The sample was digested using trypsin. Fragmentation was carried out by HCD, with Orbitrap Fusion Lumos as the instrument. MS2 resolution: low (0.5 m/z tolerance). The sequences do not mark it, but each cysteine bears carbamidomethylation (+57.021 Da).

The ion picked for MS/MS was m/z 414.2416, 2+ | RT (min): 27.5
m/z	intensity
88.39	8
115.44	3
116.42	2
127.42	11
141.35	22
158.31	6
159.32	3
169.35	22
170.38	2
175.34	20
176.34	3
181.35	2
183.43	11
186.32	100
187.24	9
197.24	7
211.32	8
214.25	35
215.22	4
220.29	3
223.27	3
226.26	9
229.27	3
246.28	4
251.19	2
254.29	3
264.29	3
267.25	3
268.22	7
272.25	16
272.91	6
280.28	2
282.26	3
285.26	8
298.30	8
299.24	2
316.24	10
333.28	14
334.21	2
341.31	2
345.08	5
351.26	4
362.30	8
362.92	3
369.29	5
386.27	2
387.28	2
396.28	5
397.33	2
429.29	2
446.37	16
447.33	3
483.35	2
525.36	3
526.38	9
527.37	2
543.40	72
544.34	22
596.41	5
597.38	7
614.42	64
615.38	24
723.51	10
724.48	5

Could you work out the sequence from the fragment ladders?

The neutral mass calculated from the precursor m/z 414.2416 and charge 2+ is 826.469 Da.

y ions read from the C-terminal end; the starting point is water plus a proton (19.018):
y1 175.34: +156.32 = R
y2 246.28: +70.94 = A
y3 333.28: +87.00 = S
y4 446.37: +113.09 = L/I
y5 543.40: +97.03 = P
y6 614.42: +71.02 = A
MH+ minus the last y ion: 213.06 = maybe G + R, or N + V; order not shown

We read the b series from the N-terminus, starting from a proton (1.007):
b2 214.25: +213.24 = maybe G + R, or N + V; order not shown
b3 285.26: +71.01 = A

These steps get as far as [213.24]APLSAR, leaving the gaps open. Any L could be I.

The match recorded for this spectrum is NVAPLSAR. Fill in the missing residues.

213.24 Da is NV, whose residues add up to 213.111.
Whole peptide: calculated 826.466 Da, measured 826.469.

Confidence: 99%
Annotation: 186.32 = a(2), 543.40 = y(5), 614.42 = y(6), 214.25 = b(2), 615.38 = y(6) 13C, 544.34 = y(5) 13C, 175.34 = y(1), 272.25 = y(5)^2, 446.37 = y(4), 333.28 = y(3), 316.24 = y(3)-NH3, 526.38 = y(5)-NH3, 285.26 = b(3), 268.22 = b(3)-NH3, 597.38 = y(6)-NH3, 197.24 = b(2)-NH3, 596.41 = y(6)-H2O, 246.28 = y(2), 229.27 = y(2)-NH3, 267.25 = b(3)-H2O, 447.33 = y(4) 13C, 525.36 = y(5)-H2O, 527.37 = y(5)-NH3 13C, 429.29 = y(4)-NH3